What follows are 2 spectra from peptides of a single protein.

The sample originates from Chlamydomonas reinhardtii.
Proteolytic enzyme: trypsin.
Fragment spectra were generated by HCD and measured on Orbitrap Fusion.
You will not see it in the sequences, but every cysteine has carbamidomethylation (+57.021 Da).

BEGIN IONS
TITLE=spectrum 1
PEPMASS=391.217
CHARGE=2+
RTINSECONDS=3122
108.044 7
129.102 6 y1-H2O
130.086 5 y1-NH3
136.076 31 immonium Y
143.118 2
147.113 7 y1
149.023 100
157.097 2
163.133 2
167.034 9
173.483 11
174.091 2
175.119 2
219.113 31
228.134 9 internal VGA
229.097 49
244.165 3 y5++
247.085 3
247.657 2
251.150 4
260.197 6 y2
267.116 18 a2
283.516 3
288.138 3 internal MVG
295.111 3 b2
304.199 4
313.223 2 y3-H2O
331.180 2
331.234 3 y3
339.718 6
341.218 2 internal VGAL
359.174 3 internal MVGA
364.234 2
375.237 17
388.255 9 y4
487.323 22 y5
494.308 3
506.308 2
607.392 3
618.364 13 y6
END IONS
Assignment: YMVGALK, 99%

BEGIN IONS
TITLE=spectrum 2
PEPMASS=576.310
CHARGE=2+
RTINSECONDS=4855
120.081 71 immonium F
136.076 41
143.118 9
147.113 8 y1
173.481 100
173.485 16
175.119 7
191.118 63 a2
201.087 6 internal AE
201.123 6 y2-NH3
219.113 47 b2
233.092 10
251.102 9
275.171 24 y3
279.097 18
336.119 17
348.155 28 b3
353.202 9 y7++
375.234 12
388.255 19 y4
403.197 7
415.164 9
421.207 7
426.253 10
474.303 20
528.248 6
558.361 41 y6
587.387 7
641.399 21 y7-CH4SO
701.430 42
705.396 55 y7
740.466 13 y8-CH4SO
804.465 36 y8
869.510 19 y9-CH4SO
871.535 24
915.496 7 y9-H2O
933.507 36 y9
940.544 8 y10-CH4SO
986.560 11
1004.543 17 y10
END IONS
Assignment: FAEVM(+15.99)GLLGAK, 99%
Likely also present: YDGINLVTVR/2 at m/z 575.32, with y1 = 175.119, b2 = 279.097, b3 = 336.119, y3 = 375.234, y4 = 474.303, y5 = 587.387, y6 = 701.430, y8 = 871.535, y9 = 986.560

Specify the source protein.
3-phosphoshikimate 1-carboxyvinyltransferase (CHLRE_03g181300v5, A8JH48).

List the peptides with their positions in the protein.
YMVGALK (120-126), FAEVMGLLGAK (352-362).

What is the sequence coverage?
The peptides include 18 of the 512 residues of the protein (4%).